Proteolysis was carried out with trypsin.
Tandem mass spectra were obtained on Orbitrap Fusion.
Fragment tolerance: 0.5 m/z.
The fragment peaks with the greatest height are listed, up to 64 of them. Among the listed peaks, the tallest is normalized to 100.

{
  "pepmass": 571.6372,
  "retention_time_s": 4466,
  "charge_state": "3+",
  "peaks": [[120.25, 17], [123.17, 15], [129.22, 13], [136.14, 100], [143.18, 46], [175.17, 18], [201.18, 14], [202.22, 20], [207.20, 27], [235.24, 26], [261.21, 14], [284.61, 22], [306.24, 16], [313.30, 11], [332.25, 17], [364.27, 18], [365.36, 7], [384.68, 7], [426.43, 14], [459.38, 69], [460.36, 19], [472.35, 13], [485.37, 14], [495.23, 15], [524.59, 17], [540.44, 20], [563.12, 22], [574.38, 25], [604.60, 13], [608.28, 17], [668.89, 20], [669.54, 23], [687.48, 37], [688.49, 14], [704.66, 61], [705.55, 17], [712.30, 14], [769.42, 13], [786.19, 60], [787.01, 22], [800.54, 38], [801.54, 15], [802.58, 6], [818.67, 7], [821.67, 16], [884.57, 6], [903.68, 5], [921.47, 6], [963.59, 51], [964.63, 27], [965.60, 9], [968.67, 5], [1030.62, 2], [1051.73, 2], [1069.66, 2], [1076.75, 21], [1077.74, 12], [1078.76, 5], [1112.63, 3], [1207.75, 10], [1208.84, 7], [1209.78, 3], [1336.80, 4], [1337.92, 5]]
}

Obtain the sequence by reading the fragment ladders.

The neutral mass is 1711.890 Da for the 3+ precursor at m/z 571.6372.

y series (read from the C-terminus; start 19.018, water plus a proton):
y ion 459.38: +440.36 = a gap that this step does not resolve
y ion 574.38: +115.00 = D
y ion 687.48: +113.10 = L/I
y ion 800.54: +113.06 = L/I
y ion 963.59: +163.05 = Y
y ion 1076.75: +113.16 = L/I
y ion 1207.75: +131.00 = M
y ion 1336.80: +129.05 = E
From the last y ion to the intact peptide (MH+): 376.10 = a gap that this step does not resolve

b ions in order from the N-terminus, measured from a proton (1.007):
b2 143.18: +142.17 = tentatively A + A
b3 306.24: +163.06 = Y

Joining the ladders at b 306.24 and y 1336.80: 70.86 = A

Reading, N- to C-terminus: {142.17}YAEMLYLLD{440.36} (unresolved stretches are given as masses). Leu and Ile weigh the same, so both are written L.

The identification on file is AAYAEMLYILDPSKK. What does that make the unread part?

142.17: AA, 142.074 by calculation
440.36: PSKK, 440.275 by calculation
The peptide's calculated mass is 1711.885 Da.

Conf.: 0.99
Fragment annotation:
459.38: y4+
574.38: y5+
687.48: y6+
800.54: y7+
963.59: y8+
1076.75: y9+
1207.75: y10+
604.60: y10++
1336.80: y11+
668.89: y11++
704.66: y12++
786.19: y13++
524.59: y13+++
821.67: y14++
143.18: b2+
306.24: b3+
136.14: imm Y
460.36: y4+ iso1
688.49: y6+ iso1
801.54: y7+ iso1
964.63: y8+ iso1
1077.74: y9+ iso1
1208.84: y10+ iso1